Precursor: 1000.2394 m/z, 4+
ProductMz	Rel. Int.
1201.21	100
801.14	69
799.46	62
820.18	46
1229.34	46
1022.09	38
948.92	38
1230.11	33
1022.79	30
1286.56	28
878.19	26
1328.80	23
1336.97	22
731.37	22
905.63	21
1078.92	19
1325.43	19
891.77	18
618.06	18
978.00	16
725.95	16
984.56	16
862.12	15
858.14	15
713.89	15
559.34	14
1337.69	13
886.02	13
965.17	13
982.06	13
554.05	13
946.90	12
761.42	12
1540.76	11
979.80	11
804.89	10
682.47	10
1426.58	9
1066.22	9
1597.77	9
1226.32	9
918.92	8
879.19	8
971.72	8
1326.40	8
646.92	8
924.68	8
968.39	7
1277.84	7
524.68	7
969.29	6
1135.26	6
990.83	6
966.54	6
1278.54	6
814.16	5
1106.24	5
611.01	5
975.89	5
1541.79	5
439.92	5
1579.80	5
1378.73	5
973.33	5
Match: (tmt)-GSDELFSTC(cam)VTNGPFIM(ox)SSNSASAAN(deam)GNDSK(tmt)K(tmt)
How sure: 0.90
Alternatives: n/a
Formula: C159[13C]12H272N41[15N]3O61S2 | Monoisotopic mass: 3996.9290 Da | Bonds covered: 18 of 31 | Taxon: Homo sapiens
Peak labels: y7^2+ = 611.01; b4 = 618.06; y8^2+ = 646.92; y10^2+ = 725.95; b5 = 731.37; y11^2+ = 761.42; b13^2+ = 799.46; y19^3+ = 801.14; y12^2+ = 804.89; y3 or y20^3+ = 820.18; y21^3+ = 858.14; b6 = 878.19; b6 isotope = 879.19; y22^3+ = 891.77; y23^3+ = 924.68; y15^2+ = 948.92; b7 = 965.17; b16^2+ or y24^3+ = 978.00; y16^2+ = 1022.09; b8 = 1066.22; y17^2+ = 1078.92; y19^2+ = 1201.21; b9 = 1226.32; y20^2+ = 1229.34; y21^2+ = 1286.56; b10 = 1325.43; b10 isotope = 1326.40; y22^2+ = 1336.97; b11 = 1426.58; b12 = 1540.76; b12 isotope = 1541.79; b13 = 1597.77

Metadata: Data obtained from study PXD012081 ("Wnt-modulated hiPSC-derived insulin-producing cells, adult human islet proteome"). The sample material stems from Homo sapiens. Sample conditions: run type: fraction series; material: hiPSC-derived pancreatic endocrine cells and adult pancreatic islets (mixed in TMT pool); extract: basic pH reversed-phase peptide fraction. Enzyme used for proteolysis: trypsin. Fragmentation by CID; spectra measured on Orbitrap Fusion. The fragment scans are low resolution (about ±0.5 m/z).